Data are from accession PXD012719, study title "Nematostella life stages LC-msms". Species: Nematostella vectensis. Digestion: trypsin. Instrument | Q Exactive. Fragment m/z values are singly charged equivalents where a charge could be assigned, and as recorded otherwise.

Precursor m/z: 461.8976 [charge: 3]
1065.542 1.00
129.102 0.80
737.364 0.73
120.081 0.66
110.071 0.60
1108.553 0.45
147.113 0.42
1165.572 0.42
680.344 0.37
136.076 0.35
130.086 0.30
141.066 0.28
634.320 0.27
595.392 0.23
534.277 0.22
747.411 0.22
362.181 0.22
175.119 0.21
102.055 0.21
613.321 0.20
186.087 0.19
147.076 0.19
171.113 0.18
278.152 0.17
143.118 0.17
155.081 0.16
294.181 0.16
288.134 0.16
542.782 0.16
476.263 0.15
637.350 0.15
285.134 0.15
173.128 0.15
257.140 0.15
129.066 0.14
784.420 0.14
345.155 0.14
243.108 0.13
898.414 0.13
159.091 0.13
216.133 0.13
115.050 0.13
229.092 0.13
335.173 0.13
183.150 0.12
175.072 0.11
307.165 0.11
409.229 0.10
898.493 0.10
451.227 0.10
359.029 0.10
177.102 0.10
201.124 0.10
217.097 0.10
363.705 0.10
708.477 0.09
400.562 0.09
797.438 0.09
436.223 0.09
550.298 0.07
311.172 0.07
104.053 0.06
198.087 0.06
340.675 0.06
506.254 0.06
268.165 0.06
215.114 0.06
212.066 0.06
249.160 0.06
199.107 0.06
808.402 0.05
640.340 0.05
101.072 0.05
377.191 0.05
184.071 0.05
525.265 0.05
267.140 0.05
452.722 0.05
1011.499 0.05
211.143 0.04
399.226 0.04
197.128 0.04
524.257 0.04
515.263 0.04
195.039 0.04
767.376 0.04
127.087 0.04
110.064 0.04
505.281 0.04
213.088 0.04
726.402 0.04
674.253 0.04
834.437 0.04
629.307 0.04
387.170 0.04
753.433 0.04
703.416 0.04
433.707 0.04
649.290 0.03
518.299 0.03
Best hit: NNAGETALHVMAR - firm, 99%
Mods: none | Molecular formula: C56H94N20O19S | Calculated monoisotopic mass: 1382.6725 Da | Precursor mass error: -1.1 ppm | Intensity explained: 17% | Protein match: phospholipase A2 (NEMVEDRAFT_v1g94443, A7RV24) | Measured neutral mass: 1382.671 Da | Order not fixed by the main ion series: G4-E5, M11-A12
Annotation: y_1 +R 175.119, y_3 +MA 377.191, y_4 +V 476.263, y_5 +H 613.321, y_5^2+ 307.165, y_6 +L 726.402, y_6^2+ 363.705, y_7 +A 797.438, y_7^2+ 399.226, y_8 +T 898.493, y_10^2+ +GE 542.782, b_2 +NN 229.092, y_10-NH3^2+ 534.277, b_2-NH3 212.066, immonium E 102.055, immonium M 104.053, immonium H 110.071